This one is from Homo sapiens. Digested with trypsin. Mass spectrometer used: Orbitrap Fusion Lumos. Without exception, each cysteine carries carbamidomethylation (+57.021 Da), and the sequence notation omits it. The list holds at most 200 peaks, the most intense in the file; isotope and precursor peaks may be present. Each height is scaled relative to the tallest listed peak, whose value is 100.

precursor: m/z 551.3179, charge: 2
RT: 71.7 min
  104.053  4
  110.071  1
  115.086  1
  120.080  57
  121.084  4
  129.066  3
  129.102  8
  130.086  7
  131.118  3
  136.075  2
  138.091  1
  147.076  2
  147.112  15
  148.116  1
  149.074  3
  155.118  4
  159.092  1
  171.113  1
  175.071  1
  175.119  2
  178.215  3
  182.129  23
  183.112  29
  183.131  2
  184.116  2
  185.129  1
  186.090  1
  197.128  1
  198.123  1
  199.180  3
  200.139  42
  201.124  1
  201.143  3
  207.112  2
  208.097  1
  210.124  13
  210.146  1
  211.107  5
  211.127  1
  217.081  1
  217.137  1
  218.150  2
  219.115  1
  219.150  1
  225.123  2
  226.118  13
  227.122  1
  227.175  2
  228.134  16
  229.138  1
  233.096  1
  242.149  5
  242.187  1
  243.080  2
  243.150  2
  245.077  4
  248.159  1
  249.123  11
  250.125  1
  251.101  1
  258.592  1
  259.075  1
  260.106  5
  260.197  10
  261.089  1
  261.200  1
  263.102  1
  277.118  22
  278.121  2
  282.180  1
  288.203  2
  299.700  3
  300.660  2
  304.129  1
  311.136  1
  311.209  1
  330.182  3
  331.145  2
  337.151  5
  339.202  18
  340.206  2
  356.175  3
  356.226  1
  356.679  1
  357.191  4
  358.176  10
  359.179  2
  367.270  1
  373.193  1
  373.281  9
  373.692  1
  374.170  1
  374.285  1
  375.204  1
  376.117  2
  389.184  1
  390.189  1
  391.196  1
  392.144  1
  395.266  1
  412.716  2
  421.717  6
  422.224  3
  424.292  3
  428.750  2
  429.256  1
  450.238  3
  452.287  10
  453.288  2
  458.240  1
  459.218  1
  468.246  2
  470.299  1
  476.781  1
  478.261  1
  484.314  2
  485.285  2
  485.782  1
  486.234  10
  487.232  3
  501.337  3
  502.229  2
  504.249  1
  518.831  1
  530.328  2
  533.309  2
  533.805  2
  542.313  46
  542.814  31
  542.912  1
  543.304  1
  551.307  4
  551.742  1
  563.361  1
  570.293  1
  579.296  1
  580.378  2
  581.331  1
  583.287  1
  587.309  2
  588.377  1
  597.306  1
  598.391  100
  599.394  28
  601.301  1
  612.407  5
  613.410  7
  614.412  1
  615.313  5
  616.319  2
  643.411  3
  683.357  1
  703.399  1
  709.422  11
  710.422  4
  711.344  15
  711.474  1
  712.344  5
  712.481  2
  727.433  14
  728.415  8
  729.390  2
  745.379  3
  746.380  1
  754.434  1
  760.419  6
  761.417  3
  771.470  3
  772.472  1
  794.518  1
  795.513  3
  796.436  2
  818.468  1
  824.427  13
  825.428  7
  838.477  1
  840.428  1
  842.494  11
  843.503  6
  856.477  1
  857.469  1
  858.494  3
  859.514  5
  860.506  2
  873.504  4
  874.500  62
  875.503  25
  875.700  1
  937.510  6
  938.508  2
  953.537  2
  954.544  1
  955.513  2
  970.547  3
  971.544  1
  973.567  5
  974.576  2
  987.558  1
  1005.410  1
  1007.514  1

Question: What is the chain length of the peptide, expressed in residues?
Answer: 9 amino acid residues.

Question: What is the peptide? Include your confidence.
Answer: QVFEPQLLK
Confidence in the match: confident

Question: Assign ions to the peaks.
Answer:
120.080,F immonium
121.084,F immonium M+1
129.102,y1-H2O
130.086,y1-NH3
147.112,y1
148.116,y1 M+1
198.123,internal-PQ-CO
199.180,internal-LL-CO
200.139,a2
201.143,a2 M+1
210.124,b2-H2O
211.107,b2-NH3
211.127,b2-H2O M+1
226.118,internal-PQ
227.122,internal-PQ M+1
227.175,internal-LL
228.134,b2
229.138,b2 M+1
242.149,internal-QL
242.187,y2-H2O
243.150,internal-QL M+1
249.123,internal-FE-CO
250.125,internal-FE-CO M+1
260.197,y2
261.200,y2 M+1
277.118,internal-FE
278.121,internal-FE M+1
299.700,y5^2
339.202,internal-PQL
340.206,internal-PQL M+1
357.191,b3-H2O
358.176,b3-NH3
359.179,b3-NH3 M+1
373.281,y3
374.170,internal-FEP
374.285,y3 M+1
375.204,b3
428.750,y7-H2O^2
429.256,y7-H2O^2 M+1
452.287,internal-PQLL
453.288,internal-PQLL M+1
468.246,internal-EPQL
484.314,y4-NH3
486.234,b4-H2O
501.337,y4
502.229,internal-FEPQ
504.249,b4
542.313,precursor-H2O^2
542.814,precursor-H2O^2 M+1
583.287,b5-H2O
598.391,y5
599.394,y5 M+1
601.301,b5
709.422,y6-H2O
710.422,y6-H2O M+1
711.344,b6-H2O
712.344,b6-H2O M+1
727.433,y6
824.427,b7-H2O
825.428,b7-H2O M+1
857.469,y7-NH3
874.500,y7
875.503,y7 M+1
937.510,b8-H2O
938.508,b8-H2O M+1
955.513,b8
973.567,y8
974.576,y8 M+1

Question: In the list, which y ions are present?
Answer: y1, y2, y3, y4, y5, y6, y7 and y8.

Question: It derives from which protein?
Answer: Cytochrome P450 7B1 (CYP7B1, O75881), residues 163 to 171.

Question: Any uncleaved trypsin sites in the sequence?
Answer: No, none.

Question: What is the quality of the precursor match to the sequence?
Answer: Theory gives m/z 551.3188; the error is then -1.6 ppm.